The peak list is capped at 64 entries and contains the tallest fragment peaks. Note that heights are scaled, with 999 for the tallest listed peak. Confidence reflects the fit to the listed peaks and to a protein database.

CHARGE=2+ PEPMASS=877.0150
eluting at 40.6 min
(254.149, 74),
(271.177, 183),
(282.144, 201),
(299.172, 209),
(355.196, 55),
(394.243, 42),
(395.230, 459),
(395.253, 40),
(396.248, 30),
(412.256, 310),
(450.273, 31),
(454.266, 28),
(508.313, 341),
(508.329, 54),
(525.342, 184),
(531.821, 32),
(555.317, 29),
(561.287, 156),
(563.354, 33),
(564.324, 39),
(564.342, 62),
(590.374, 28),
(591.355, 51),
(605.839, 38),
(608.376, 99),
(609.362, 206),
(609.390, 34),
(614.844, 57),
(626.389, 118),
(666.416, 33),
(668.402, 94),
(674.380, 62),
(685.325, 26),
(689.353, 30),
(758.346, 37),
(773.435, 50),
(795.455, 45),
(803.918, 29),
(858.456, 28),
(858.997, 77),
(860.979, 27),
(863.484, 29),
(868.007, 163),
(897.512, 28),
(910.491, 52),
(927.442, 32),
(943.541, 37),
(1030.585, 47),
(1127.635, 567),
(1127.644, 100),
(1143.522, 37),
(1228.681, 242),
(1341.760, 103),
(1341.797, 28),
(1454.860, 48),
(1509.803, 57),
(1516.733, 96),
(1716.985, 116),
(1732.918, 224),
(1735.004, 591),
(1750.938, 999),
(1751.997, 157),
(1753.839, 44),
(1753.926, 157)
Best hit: [Carbamidomethyl]-QLLLTPSAVVIVEDAK - 70%
Ion assignments:
- y5, 561.29
- y6, 674.38
- y7, 773.44
- y9, 943.54
- y10, 1030.59
- y11, 1127.64
- y11 2+, 564.32
- y12, 1228.68
- y12 2+, 614.84
- y13, 1341.76
- y14, 1454.86
- b2, 299.17
- b3, 412.26
- b4, 525.34
- b5, 626.39
- y11-H2O 2+, 555.32
- y12-H2O 2+, 605.84
- b2-NH3, 282.14
- b3-H2O, 394.24
- b3-NH3, 395.23
- b4-NH3, 508.31
- b5-H2O, 608.38
- b5-NH3, 609.36
- b8-H2O, 863.48
- a2, 271.18
- prec-H2O 2+, 868.01
- internal-PSAV, 355.20
- internal-PSAVV, 454.27

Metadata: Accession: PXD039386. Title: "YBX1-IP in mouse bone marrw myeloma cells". The analysed material came from Mus musculus. Proteins interacting with YBX1 were immunoprecipitated from total lysate of mouse bone marrow myeloma cells using a YBX1 antibody and identified by mass spectrometry. Sample conditions: material: bone marrow myeloma cells; treatment: immunoprecipitation with anti-YBX1 antibody; extract: YBX1 immunoprecipitate, in-gel trypsin digest. Digestion protease: trypsin. Instrument used: Q Exactive HF. Fragmentation used: CID.